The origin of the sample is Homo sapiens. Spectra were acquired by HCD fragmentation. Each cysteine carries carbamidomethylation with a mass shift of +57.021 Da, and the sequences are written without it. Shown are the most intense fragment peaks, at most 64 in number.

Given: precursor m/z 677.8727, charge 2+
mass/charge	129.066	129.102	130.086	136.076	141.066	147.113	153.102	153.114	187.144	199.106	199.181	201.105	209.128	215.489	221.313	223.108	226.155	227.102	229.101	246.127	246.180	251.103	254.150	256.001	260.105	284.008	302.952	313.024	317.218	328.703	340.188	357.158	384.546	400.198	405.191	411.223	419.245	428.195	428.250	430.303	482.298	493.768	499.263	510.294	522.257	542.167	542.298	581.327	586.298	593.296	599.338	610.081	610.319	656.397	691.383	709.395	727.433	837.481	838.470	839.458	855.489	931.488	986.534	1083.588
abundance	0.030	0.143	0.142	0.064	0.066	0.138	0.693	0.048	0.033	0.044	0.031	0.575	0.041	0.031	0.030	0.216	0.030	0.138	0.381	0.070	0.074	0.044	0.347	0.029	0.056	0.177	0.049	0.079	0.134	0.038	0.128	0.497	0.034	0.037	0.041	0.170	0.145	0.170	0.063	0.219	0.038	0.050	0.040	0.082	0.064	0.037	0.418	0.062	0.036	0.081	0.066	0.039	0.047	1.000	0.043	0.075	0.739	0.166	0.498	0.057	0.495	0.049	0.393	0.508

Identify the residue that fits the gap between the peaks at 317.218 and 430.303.
Between the peaks lies a gap of 113.085, matching leucine or isoleucine (L/I), for which the residue mass is 113.084.

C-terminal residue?
Lysine, written K.

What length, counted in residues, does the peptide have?
Length: 13 residues.

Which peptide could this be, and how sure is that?
* GTLPMQAPELAVK (0.99)

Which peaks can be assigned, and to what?
129.102 = y1-H2O, 130.086 = y1-NH3, 141.066 = b2-H2O, 147.113 = y1, 199.106 = internal PE-CO, 201.105 = internal PM-CO, 227.102 = internal PE, 229.101 = internal PM, 246.180 = y2, 254.150 = b3-H2O, 260.105 = internal MQ, 317.218 = y3, 328.703 = y6 2+, 340.188 = internal PEL, 357.158 = internal PMQ, 411.223 = internal APEL, 419.245 = y8-H2O 2+, 428.195 = internal PMQA, 428.250 = y8 2+, 430.303 = y4, 493.768 = y9 2+, 510.294 = internal PELAV, 542.298 = y10 2+, 656.397 = y6, 727.433 = y7, 837.481 = y8-H2O, 838.470 = y8-NH3, 855.489 = y8, 986.534 = y9, 1083.588 = y10

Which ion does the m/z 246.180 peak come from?
The m/z 246.180 peak is y2, meaning the last 2 residues (VK), charge 1+.

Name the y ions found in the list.
y1, y2, y3, y4, y6, y7, y8, y9 and y10.